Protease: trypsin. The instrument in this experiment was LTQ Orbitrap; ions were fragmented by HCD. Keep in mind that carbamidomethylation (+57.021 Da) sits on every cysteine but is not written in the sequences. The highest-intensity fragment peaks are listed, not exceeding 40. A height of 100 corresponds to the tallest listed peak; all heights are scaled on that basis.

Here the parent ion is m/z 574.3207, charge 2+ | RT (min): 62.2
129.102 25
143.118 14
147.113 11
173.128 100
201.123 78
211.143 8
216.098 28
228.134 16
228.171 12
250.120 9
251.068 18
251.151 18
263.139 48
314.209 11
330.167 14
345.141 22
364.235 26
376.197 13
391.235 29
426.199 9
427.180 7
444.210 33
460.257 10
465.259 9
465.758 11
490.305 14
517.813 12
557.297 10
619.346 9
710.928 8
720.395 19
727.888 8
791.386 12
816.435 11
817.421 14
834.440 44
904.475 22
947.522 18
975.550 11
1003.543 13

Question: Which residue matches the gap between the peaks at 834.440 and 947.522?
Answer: The spacing of 113.082 matches leucine or isoleucine (L/I), whose residue mass is 113.084.

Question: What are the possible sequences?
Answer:
  SLINTEVKPF: 0.99

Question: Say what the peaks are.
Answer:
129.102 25 ?
143.118 14 ?
147.113 11 ?
173.128 100 a2
201.123 78 b2
211.143 8 ?
216.098 28 int. NT
228.134 16 int. IN
228.171 12 int. VK
250.120 9 ?
251.068 18 ?
251.151 18 ?
263.139 48 y2
314.209 11 b3
330.167 14 int. TEV
345.141 22 int. NTE
364.235 26 ?
376.197 13 ?
391.235 29 y3
426.199 9 ?
427.180 7 ?
444.210 33 int. NTEV
460.257 10 ?
465.259 9 y8-H2O²⁺
465.758 11 y8-H2O²⁺ M+1
490.305 14 y4
517.813 12 ?
557.297 10 ?
619.346 9 y5
710.928 8 ?
720.395 19 y6
727.888 8 ?
791.386 12 ?
816.435 11 y7-H2O
817.421 14 y7-NH3
834.440 44 y7
904.475 22 ?
947.522 18 y8
975.550 11 ?
1003.543 13 ?